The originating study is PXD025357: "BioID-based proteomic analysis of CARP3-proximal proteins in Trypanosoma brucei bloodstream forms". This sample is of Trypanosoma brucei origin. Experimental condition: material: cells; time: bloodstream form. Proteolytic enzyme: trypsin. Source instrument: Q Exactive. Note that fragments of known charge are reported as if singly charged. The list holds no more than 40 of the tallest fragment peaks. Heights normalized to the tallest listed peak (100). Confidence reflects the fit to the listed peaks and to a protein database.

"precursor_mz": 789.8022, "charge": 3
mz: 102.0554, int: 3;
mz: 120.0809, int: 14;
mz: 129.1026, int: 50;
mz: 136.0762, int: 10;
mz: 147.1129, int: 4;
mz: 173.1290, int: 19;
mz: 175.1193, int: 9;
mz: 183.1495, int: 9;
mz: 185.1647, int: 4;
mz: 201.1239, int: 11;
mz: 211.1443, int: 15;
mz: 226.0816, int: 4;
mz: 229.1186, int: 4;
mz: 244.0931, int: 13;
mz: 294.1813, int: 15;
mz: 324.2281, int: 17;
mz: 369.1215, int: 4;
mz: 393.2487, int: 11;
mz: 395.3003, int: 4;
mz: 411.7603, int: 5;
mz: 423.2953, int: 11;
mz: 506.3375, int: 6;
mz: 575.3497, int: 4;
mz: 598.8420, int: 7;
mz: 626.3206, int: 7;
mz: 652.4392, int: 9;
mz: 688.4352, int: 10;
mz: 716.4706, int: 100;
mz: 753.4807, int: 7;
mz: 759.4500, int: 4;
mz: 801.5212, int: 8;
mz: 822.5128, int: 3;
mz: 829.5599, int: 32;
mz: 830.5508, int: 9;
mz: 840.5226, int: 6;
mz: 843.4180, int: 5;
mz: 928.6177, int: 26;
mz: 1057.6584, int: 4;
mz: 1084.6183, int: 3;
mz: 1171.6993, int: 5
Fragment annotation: 147.1129 is y1; 294.1813 is y2; 393.2487 is y3; 506.3375 is y4; 716.4706 is y6; 829.5599 is y7; 928.6177 is y8; 1057.6584 is y9; 1171.6993 is y10; 201.1239 is b2; 652.4392 is b6; 753.4807 is b7; 840.5226 is b8; 598.8420 is b11^2+; 129.1026 is y1-H2O; 822.5128 is b8-H2O; 411.7603 is b8-H2O^2+; 173.1290 is a2; 183.1495 is internal-PL-CO; 211.1443 is internal-PL; 226.0816 is internal-NE-H2O; 229.1186 is internal-EV; 244.0931 is internal-NE; 324.2281 is internal-PLL; 423.2953 is internal-VIPL; 102.0554 is imm E; 120.0809 is imm F
Potential peptides: {"SLKPLLTSINENEVIPLLVFK": "99%"}
Modifications: none
Calculated mass: 2366.3825 Da
Precursor error: +1.0 ppm
Explained intensity: 84%
Cleavages seen: 13 of 20
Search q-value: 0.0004
Precursor neutral mass: 2366.385 Da
Order not shown by the fragments: S1-L2, K3-L6, I9-E11, P16-L17